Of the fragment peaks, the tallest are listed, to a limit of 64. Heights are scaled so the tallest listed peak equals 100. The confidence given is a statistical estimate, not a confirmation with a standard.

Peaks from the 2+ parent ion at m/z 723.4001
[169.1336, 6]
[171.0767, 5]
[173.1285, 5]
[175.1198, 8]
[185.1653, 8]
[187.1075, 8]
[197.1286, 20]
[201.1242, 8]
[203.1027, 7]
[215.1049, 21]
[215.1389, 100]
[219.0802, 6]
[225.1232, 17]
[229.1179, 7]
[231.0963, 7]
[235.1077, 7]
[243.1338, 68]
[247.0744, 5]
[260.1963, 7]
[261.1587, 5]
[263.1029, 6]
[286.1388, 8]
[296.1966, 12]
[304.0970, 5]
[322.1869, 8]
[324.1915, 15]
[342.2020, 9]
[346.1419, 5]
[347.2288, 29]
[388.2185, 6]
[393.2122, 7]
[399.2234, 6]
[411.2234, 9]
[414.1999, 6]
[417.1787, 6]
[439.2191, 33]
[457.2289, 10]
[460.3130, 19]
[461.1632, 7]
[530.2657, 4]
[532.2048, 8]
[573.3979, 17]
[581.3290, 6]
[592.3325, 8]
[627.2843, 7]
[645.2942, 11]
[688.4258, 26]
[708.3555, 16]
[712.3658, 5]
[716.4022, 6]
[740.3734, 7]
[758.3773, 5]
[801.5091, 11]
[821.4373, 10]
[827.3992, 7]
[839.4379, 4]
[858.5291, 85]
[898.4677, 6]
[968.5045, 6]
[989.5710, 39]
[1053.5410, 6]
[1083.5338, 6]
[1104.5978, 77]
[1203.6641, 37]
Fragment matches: 260.1963: y(2); 347.2288: y(3); 460.3130: y(4); 573.3979: y(5); 688.4258: y(6); 801.5091: y(7); 858.5291: y(8); 989.5710: y(9); 1104.5978: y(10); 1203.6641: y(11); 243.1338: b(2); 342.2020: b(3); 457.2289: b(4); 645.2942: b(6); 758.3773: b(7); 225.1232: b(2)-H2O; 324.1915: b(3)-H2O; 439.2191: b(4)-H2O; 627.2843: b(6)-H2O; 215.1389: a(2); 173.1285: int. IS-CO; 201.1242: int. IS; 219.0802: int. DM-CO; 229.1179: int. ID; 247.0744: int. DM; 286.1388: int. GID; 304.0970: int. DMG; 346.1419: int. VDM; 399.2234: int. GIDI; 417.1787: int. DMGI
Best candidate: ELVDMGIDIISIK (99%)
Modifications: none | Elemental formula: C64H112N14O21S | Error: +0.6 ppm | Backbone bonds with an ion: 10 of 12 | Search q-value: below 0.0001 | Protein match: Oxaloacetate decarboxylase alpha chain (oadA, O67544) | Protein's organism: Aquifex aeolicus | Order not fixed by the main ion series: E1-L2, I12-K13
Looks chimeric with: ESFDFIFIDADK (2+, m/z 723.84): 708.3555: y(6); 821.4373: y(7); 968.5045: y(8); 1083.5338: y(9)

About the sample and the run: Taxonomy: Aquifex aeolicus. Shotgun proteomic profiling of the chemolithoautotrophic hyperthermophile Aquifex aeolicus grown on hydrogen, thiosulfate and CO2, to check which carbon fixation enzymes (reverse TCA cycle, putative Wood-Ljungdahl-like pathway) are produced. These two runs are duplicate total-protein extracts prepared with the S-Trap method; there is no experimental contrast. Recorded for this sample: strain: VF5; material: cells; medium: SME mineral medium with thiosulfate under H2/CO2; time: late exponential phase; extract: total protein extract (5% SDS), S-Trap digestion. The peptides come from proteins digested with trypsin. These are HCD spectra acquired on Q Exactive.